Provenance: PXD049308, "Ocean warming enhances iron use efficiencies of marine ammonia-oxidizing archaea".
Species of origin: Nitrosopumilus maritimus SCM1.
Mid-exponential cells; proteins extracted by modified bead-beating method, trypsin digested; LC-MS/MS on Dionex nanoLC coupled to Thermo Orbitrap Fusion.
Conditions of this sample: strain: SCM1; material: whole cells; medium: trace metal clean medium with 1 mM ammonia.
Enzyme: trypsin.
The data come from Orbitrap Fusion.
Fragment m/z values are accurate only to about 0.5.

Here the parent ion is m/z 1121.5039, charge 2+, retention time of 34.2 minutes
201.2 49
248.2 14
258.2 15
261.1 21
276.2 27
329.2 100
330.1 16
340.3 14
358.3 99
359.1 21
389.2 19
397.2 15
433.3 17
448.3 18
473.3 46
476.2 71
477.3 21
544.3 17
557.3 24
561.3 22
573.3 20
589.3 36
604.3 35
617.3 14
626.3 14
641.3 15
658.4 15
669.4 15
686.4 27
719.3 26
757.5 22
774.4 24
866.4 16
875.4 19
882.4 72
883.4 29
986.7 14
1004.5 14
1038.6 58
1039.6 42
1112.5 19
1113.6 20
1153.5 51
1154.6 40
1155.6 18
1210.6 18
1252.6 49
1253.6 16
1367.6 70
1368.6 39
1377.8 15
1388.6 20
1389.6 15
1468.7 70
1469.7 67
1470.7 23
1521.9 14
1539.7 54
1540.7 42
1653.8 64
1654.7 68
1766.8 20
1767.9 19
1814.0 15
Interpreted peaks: 261.1 -> y2 | 358.3 -> y3 | 473.3 -> y4 | 604.3 -> y5 | 719.3 -> y6 | 882.4 -> y7 | 1038.6 -> y9 | 1153.5 -> y10 | 1252.6 -> y11 | 1367.6 -> y12 | 1468.7 -> y13 | 1539.7 -> y14 | 1653.8 -> y15 | 1766.8 -> y16 | 201.2 -> b2 | 329.2 -> b3 | 476.2 -> b4 | 589.3 -> b5 | 774.4 -> b7 | 875.4 -> b8 | 340.3 -> y3-H2O | 686.4 -> b6-NH3 | 757.5 -> b7-NH3 | 448.3 -> a4 | 561.3 -> a5 | 1112.5 -> precursor-H2O^2 | 359.1 -> y3 13C | 477.3 -> b4 13C | 883.4 -> y7 13C | 1039.6 -> y9 13C | 1154.6 -> y10 13C | 1253.6 -> y11 13C | 1368.6 -> y12 13C | 1469.7 -> y13 13C | 1540.7 -> y14 13C | 1654.7 -> y15 13C | 1767.9 -> y16 13C
Ranking:
#1 AEQFLNATDVDGVYDMDPNK (prob. 99%)
Formula: C96H144N24O36S
Calculated mass: 2240.9896 Da
Precursor error: +1.6 ppm
Explained intensity: 77%
Backbone bonds with an ion: 16 of 19
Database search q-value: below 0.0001
Species: Nitrosopumilus maritimus
Measured neutral mass: 2240.993 Da